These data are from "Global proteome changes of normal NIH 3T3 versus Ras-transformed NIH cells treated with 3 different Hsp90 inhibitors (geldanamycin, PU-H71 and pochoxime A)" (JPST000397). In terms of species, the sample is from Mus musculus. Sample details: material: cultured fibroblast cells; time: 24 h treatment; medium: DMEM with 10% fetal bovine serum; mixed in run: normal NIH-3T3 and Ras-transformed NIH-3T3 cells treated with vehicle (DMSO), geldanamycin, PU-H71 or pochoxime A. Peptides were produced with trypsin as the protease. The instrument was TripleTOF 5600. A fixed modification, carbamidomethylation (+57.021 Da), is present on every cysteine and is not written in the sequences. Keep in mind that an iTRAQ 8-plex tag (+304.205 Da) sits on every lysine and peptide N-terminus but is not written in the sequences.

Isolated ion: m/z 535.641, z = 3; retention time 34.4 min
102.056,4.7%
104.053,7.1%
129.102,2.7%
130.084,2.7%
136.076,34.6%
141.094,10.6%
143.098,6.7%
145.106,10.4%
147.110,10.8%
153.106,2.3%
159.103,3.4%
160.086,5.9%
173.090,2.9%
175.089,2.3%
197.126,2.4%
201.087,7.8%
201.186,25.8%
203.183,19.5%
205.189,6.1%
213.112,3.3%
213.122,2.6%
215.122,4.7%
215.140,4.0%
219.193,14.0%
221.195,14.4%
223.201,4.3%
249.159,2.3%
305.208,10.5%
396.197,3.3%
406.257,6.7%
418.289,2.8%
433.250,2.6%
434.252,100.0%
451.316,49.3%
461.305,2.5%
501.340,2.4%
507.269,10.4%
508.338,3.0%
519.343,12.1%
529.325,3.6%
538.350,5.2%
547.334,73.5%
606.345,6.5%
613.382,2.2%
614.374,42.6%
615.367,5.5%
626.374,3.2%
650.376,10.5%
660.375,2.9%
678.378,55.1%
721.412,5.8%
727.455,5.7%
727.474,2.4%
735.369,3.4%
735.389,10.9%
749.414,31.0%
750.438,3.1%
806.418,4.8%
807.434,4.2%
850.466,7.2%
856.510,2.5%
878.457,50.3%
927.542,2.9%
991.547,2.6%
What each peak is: {"451.316": "y1 +K", "614.374": "y2 +Y", "727.474": "y3 +I", "856.510": "y4 +E", "927.542": "y5 +A", "434.252": "b1 +E", "547.334": "b2 +I", "678.378": "b3 +M", "749.414": "b4 +A", "878.457": "b5 +E", "991.547": "b6 +I", "529.325": "b2-H2O", "660.375": "b3-H2O", "406.257": "a1", "519.343": "a2", "650.376": "a3", "850.466": "a5", "173.090": "int AE-CO", "201.087": "int AE", "104.053": "M immonium", "136.076": "Y immonium"}
ID: EIMAEIYK
Reliability: 99%
Modifications: only the fixed ones; Elemental formula: C59[13C]14H121N15[15N]2O20S; Bond coverage: 7 of 7; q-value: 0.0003; Neutral mass: 1603.901 Da; Residues the ladder does not order: none